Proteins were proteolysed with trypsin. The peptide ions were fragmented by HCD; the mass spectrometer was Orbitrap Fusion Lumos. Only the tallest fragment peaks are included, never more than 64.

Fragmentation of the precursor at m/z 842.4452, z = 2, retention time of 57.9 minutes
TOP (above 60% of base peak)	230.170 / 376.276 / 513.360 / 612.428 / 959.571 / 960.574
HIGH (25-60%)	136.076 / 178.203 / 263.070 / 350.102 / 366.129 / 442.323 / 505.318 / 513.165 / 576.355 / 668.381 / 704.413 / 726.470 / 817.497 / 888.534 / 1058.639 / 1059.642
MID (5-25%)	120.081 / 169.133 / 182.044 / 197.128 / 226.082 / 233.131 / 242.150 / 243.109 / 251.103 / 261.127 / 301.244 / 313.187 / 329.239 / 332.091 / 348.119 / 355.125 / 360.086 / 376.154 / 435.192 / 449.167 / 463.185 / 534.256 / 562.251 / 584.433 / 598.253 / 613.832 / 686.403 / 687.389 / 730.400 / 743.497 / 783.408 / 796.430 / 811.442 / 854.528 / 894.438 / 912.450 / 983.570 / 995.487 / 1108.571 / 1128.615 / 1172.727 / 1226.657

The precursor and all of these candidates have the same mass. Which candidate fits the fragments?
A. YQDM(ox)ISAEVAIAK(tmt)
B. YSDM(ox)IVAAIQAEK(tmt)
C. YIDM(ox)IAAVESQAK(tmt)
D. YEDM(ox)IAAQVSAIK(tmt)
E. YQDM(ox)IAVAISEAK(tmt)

Choice B, YSDM(ox)IVAAIQAEK(tmt). Ion types: b and y; matched: 1 for A, 11 for B, 1 for C, 1 for D and 2 for E.

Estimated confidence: 0.99
Peak annotations: 136.076 = immonium Y | 230.170 = tag ion | 242.150 = int(VAA) | 251.103 = b2 | 313.187 = int(AIQ) | 332.091 = int(SDM(ox)-H2O) | 348.119 = b3-H2O | 350.102 = int(SDM(ox)) | 366.129 = b3 | 376.154 = int(DM(ox)I) | 376.276 = y1 | 449.167 = b4-CH4SO | 463.185 = int(SDM(ox)I) | 505.318 = y2 | 513.165 = b4 | 562.251 = b5-CH4SO | 576.355 = y3 | 686.403 = y4-H2O | 687.389 = y4-NH3 | 704.413 = y4 | 817.497 = y5 | 888.534 = y6 | 959.571 = y7 | 960.574 = y7 13C | 1058.639 = y8